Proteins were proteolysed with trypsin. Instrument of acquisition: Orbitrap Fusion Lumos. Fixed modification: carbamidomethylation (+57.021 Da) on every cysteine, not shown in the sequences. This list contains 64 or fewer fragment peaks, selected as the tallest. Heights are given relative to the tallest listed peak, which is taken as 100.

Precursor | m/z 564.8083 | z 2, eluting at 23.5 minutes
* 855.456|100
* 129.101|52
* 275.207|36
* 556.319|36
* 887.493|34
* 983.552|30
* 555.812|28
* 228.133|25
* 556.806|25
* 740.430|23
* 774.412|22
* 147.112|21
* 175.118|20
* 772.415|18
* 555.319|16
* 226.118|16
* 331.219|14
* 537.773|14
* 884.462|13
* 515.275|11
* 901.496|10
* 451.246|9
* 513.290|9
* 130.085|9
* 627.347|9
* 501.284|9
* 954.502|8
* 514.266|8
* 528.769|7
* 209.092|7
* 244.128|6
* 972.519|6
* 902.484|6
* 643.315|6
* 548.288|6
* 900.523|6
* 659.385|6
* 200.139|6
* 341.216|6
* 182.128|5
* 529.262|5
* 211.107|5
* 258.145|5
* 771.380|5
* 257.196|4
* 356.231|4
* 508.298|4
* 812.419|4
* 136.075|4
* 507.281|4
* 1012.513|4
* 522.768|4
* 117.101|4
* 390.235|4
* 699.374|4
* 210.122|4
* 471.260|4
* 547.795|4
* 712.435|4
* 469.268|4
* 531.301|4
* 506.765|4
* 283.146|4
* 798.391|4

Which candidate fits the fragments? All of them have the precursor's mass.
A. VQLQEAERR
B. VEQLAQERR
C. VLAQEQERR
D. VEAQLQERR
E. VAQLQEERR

A, that is, VQLQEAERR. The b and y ions that match come to 11 for A, 5 for B, 5 for C, 5 for D and 5 for E.

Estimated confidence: high, 99%
Assigned peaks: 175.118 -> y1 | 331.219 -> y2 | 531.301 -> y4 | 901.496 -> y7 | 451.246 -> y7++ | 515.275 -> y8++ | 228.133 -> b2 | 341.216 -> b3 | 469.268 -> b4 | 798.391 -> b7 | 954.502 -> b8 | 513.290 -> y4-H2O | 514.266 -> y4-NH3 | 643.315 -> y5-NH3 | 771.380 -> y6-NH3 | 884.462 -> y7-NH3 | 1012.513 -> y8-NH3 | 506.765 -> y8-NH3++ | 210.122 -> b2-H2O | 211.107 -> b2-NH3 | 200.139 -> a2 | 555.812 -> precursor-H2O++